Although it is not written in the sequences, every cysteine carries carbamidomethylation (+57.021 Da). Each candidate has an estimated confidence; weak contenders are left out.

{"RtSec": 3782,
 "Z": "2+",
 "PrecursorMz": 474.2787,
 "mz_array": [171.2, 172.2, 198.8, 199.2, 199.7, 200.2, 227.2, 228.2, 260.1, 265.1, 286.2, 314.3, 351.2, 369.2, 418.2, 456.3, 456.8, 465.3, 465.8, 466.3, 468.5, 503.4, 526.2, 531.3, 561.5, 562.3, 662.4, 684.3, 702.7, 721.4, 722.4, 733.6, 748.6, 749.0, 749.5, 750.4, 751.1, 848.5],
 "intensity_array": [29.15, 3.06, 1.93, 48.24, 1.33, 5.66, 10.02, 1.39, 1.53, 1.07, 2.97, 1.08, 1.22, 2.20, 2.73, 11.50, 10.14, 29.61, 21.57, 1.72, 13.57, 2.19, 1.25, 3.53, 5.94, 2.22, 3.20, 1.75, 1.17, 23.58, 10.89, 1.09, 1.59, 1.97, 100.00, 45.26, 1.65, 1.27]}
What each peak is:
561.5,y5+
662.4,y6+ +T
749.5,y7+ +S
199.2,b2+ +VV
286.2,b3+ +S
369.2,b4-H2O+
171.2,a2+
456.3,a5+
465.3,p-H2O++
562.3,y5+ iso1
750.4,y7+ iso1
Match: VVSTPLGFK
How sure: 99%
Theoretical neutral mass: 946.5488 Da; Precursor mass error: -6.2 ppm; Cleavages seen: 3 of 8; Neutral mass: 946.543 Da

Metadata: Species sampled: Prymnesium parvum. For digestion, trypsin was used. Mass spectrometer Orbitrap Fusion, fragmentation CID. Fragments were measured at unit resolution, so match them within 0.5 m/z.